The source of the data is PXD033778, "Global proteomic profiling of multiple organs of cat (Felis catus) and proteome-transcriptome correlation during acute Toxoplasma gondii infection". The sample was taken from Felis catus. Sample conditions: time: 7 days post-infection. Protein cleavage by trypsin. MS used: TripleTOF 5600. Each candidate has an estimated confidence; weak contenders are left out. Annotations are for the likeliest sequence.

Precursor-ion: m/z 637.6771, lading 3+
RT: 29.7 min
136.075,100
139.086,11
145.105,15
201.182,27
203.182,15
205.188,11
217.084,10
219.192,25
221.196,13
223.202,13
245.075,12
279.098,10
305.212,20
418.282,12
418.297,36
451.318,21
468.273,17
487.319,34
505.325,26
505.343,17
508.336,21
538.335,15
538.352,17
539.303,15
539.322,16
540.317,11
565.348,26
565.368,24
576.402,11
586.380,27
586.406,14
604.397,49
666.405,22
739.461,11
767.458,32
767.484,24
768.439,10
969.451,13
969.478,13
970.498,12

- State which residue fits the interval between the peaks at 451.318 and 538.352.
  The gap equals 87.034 and corresponds to serine (S), which has a residue mass of 87.032.

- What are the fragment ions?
  451.318 y(1) +K(itraq8); 538.352 y(2) +S; 468.273 b(1) +(itraq8)-Y; 539.322 b(2) +A; 969.478 b(6); 136.075 immonium Y; 305.212 cleaved tag

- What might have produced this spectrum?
  (itraq8)-YAVTDDYQLSK(itraq8) (99%)

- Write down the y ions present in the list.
  y1 and y2.

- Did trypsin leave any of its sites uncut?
  None present.

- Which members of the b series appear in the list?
  b1, b2 and b6.